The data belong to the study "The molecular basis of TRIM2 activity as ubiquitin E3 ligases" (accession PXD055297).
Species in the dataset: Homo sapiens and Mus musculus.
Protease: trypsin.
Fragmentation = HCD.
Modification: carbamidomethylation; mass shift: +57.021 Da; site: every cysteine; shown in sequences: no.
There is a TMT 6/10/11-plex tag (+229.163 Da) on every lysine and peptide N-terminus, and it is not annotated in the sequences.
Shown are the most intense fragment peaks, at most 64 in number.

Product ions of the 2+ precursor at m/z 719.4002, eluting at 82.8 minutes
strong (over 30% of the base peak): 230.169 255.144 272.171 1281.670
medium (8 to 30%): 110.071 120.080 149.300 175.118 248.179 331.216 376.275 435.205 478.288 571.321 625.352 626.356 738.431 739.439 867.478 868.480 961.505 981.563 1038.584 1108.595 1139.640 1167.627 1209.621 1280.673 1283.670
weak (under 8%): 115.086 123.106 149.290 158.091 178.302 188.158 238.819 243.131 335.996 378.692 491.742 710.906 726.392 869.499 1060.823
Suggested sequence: TFFIEIGEPR
How sure: very likely
Next best: TFFLEIGEPR [long shot]
Leucine and isoleucine cannot be told apart here.
Calculated monoisotopic mass: 1436.7867 Da; Matched intensity: 48%; Bond coverage: 7 of 9; Neutral mass: 1436.786 Da; Order taken from the database: I6-E8
Assigned peaks for the first candidate:
ion	m/z
F immonium	120.080
y1-NH3	158.091
y1	175.118
cleaved tag	230.169
y2-NH3	255.144
y2	272.171
b1	331.216
b2	478.288
y5	571.321
b3	625.352
b4	738.431
b5	867.478